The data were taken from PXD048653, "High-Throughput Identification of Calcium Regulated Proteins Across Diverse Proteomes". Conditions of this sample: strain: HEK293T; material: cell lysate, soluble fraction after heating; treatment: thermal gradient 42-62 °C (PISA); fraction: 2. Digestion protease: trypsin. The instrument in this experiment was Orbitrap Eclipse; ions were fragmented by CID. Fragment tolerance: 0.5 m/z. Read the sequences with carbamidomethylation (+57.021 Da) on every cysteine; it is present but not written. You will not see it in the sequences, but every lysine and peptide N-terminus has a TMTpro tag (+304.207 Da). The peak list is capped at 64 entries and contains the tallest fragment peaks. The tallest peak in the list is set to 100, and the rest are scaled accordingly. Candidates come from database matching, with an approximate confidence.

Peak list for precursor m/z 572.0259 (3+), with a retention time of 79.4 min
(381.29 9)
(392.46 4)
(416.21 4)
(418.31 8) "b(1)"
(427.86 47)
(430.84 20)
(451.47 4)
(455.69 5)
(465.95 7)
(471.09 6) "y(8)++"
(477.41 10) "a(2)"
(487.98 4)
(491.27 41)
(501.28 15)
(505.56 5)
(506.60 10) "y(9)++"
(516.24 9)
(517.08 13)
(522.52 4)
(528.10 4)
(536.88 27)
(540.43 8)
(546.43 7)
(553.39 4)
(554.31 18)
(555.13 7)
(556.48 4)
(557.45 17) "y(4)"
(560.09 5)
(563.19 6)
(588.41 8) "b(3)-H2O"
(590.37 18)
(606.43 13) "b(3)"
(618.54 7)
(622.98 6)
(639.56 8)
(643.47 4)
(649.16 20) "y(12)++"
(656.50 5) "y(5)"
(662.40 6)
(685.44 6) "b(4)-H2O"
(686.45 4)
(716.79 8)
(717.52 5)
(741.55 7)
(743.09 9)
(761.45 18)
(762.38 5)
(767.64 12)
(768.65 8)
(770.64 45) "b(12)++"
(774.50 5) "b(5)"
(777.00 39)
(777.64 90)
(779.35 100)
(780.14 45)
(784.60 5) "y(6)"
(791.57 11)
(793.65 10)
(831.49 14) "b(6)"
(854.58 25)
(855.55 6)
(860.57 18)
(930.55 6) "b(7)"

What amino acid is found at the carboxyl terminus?
Arginine, i.e. R.

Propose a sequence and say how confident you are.
* LSTPAGVQVILRR	0.99

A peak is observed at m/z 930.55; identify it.
The peak at m/z 930.55 comes from b(7), that is, the first 7 residues (LSTPAGV), charge 1+.

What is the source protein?
Large ribosomal subunit protein bL34m (MRPL34, Q9BQ48), residues 70 to 82.

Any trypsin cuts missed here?
The peptide has 1, after R12.

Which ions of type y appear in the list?
y4, y5, y6, y8, y9 and y12.